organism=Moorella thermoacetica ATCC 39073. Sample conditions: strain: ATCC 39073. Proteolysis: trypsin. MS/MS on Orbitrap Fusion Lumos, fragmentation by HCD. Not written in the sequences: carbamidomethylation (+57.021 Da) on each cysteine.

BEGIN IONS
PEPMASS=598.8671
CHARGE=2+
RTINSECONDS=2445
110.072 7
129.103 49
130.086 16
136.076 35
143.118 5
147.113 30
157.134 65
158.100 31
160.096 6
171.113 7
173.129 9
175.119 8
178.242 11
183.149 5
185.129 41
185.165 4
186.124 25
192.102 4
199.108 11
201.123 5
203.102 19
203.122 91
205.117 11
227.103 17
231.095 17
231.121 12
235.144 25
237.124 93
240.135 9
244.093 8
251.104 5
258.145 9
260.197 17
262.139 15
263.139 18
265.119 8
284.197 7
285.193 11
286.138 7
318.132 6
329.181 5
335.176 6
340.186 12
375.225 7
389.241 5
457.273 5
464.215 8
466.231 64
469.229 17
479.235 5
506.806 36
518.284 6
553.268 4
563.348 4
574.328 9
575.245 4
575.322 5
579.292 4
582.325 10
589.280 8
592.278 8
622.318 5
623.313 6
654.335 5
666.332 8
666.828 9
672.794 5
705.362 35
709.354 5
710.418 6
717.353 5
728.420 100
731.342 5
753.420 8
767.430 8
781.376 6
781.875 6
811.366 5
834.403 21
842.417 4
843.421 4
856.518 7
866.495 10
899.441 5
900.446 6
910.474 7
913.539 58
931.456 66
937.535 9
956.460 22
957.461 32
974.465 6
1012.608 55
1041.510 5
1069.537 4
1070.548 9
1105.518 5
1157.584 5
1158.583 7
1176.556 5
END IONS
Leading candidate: AIVGKPLEELK, probability 50%; alternatively ALVGKPLEELK, probability 50%
Peak annotations under the best match:
- y1-18, 129.103
- y1-17, 130.086
- y1, 147.113
- a2, 157.134
- b2, 185.129
- y2, 260.197
- b3, 284.197
- VGK internal, 285.193
- PLE internal, 340.186
- y3, 389.241
- y8(2+), 457.273
- PLEE internal, 469.229
- y9(2+), 506.806
- y4, 518.284
- y10(2+), 563.348
- y6, 728.420
- y7, 856.518
- y8, 913.539
- b9, 937.535
- y9, 1012.608